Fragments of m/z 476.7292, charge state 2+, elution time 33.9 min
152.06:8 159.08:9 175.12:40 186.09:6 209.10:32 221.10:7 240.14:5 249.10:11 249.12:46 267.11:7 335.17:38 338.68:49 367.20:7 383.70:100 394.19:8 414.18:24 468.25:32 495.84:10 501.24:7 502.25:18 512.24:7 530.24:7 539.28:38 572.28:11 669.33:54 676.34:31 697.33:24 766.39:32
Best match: FEHATGYK, 98%
Modifications: none
Chemical formula: C44H61N11O13
Monoisotopic mass: 951.4450 Da
Error: -1.2 ppm
Intensity explained: 35%
Bonds covered: 4 of 7
Protein match: Bmp family protein (SPO0648, Q5LVQ2)
Organism: Ruegeria pomeroyi
Residues the ladder does not order: F1-E2, G6-K8
Ion assignments: 249.12 a2, 338.68 y6²⁺, 367.20 y3, 394.19 y7-H2O²⁺, 414.18 b3, 468.25 y4, 539.28 y5, 676.34 y6

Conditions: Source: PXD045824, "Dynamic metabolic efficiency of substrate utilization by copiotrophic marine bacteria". Organisms in this study: Alteromonas macleodii and Ruegeria pomeroyi DSS-3. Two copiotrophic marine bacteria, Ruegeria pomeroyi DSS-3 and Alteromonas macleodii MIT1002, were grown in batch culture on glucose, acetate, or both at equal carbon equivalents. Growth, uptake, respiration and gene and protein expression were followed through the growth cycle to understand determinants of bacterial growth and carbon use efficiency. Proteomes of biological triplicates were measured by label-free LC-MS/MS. The protease used was trypsin. Spectra were acquired on Orbitrap Fusion.